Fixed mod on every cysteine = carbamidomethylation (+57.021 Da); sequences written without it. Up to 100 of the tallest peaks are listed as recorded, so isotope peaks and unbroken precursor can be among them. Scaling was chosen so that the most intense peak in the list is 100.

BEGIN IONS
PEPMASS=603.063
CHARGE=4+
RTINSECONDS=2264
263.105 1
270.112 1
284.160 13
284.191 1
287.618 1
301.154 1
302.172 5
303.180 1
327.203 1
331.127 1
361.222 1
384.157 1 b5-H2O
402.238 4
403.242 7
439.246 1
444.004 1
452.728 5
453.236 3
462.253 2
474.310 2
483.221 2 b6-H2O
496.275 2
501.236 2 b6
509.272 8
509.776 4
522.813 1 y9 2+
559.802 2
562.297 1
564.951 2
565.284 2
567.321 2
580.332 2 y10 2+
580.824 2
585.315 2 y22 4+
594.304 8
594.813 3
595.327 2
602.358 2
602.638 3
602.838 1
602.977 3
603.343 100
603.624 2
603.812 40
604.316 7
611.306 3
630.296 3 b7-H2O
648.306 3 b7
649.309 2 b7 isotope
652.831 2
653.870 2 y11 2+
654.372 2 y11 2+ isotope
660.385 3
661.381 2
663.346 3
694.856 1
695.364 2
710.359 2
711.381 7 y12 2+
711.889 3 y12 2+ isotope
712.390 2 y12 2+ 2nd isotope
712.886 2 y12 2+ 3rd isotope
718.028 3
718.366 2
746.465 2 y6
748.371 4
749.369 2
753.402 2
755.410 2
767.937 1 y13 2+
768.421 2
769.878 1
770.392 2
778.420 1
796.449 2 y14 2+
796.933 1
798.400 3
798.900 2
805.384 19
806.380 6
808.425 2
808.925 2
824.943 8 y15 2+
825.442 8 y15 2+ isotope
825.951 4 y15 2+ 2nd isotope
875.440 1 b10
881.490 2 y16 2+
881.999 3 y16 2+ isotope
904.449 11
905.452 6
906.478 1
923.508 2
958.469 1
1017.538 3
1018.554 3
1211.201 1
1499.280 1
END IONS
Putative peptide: ATGGDVFLGGIDFDNAIIHHVLK
Match confidence: fairly confident, 90%
Elemental formula: C110H169N29O32
Calculated monoisotopic mass: 2408.2488 Da
Share of listed intensity explained: 16%
Cleavages seen: 11 of 22
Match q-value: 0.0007
Taxon: Myxococcus xanthus
Observed mass: 2408.223 Da

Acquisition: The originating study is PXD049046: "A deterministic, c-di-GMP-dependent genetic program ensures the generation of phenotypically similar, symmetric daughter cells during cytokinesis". Species of origin: Myxococcus xanthus. Sample conditions: material: cells; treatment: biotin 100 µM and cephalexin 35 µg/ml; time: 4 h; medium: 1% CTT liquid medium; extract: streptavidin enrichment of biotinylated proteins, on-bead tryptic digest. Protease: trypsin. Acquisition details: instrument Orbitrap Exploris 480, fragmentation HCD.